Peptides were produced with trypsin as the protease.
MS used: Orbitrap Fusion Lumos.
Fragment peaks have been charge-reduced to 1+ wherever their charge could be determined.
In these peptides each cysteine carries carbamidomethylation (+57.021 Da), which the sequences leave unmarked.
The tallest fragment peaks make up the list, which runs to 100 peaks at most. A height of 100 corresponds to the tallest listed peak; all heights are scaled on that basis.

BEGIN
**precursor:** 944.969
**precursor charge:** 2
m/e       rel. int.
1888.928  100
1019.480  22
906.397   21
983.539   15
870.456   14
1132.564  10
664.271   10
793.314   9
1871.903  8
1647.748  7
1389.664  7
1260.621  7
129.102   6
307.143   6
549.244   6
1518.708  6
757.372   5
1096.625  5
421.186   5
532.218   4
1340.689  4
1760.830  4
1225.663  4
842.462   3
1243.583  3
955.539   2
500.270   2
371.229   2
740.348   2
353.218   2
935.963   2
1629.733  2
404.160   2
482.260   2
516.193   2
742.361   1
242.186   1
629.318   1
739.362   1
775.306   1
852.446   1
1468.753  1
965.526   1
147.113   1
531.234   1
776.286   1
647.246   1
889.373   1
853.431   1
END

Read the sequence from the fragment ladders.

Precursor (2+) at m/z 944.969: neutral mass 1887.923 Da.

Reading the y ions from the C-terminus, with water plus a proton (19.018) as the start:
y1 147.113: +128.095 = K
y2 307.143: +160.030 = C(+57.02)
y3 421.186: +114.043 = N
y4 549.244: +128.058 = Q
y5 664.271: +115.027 = D
y6 793.314: +129.043 = E
y7 906.397: +113.083 = L/I
y8 1019.480: +113.083 = L/I
y9 1132.564: +113.084 = L/I
y10 1260.621: +128.057 = Q
y11 1389.664: +129.043 = E
y12 1518.708: +129.044 = E
y13 1647.748: +129.040 = E
y14 1760.830: +113.082 = L/I
From the last y ion to the whole peptide (MH+): 128.10 = K

b series (read from the N-terminus; start 1.007, a proton):
b2 242.186: +241.179 = possibly K + L/I
b3 371.229: +129.043 = E
b4 500.270: +129.041 = E
b5 629.318: +129.048 = E
b6 757.372: +128.054 = Q
b7 870.456: +113.084 = L/I
b8 983.539: +113.083 = L/I
b9 1096.625: +113.086 = L/I
b10 1225.663: +129.038 = E
b11 1340.689: +115.026 = D
b12 1468.753: +128.064 = Q
From the final b ion to the full peptide (MH+, water subtracted): 402.17 = residues not identified by this step

The peptide assignment is KLEEEQIILEDQNCK, for which the calculated mass is 1887.925 Da. The mass differences alone cannot distinguish L from I.

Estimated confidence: 0.99
Peaks accounted for: 147.113 -> y1; 307.143 -> y2; 421.186 -> y3; 549.244 -> y4; 664.271 -> y5; 793.314 -> y6; 906.397 -> y7; 1019.480 -> y8; 1132.564 -> y9; 1260.621 -> y10; 1389.664 -> y11; 1518.708 -> y12; 1647.748 -> y13; 1760.830 -> y14; 242.186 -> b2; 371.229 -> b3; 500.270 -> b4; 629.318 -> b5; 757.372 -> b6; 870.456 -> b7; 983.539 -> b8; 1096.625 -> b9; 1225.663 -> b10; 1340.689 -> b11; 1468.753 -> b12; 129.102 -> y1-H2O; 404.160 -> y3-NH3; 531.234 -> y4-H2O; 532.218 -> y4-NH3; 647.246 -> y5-NH3; 775.306 -> y6-H2O; 776.286 -> y6-NH3; 889.373 -> y7-NH3; 1629.733 -> y13-H2O; 353.218 -> b3-H2O; 482.260 -> b4-H2O; 739.362 -> b6-H2O; 740.348 -> b6-NH3; 852.446 -> b7-H2O; 853.431 -> b7-NH3; 965.526 -> b8-H2O; 842.462 -> a7; 955.539 -> a8; 935.963 -> prec-H2O^2+; 1888.928 -> prec; 516.193 -> internal EEEQ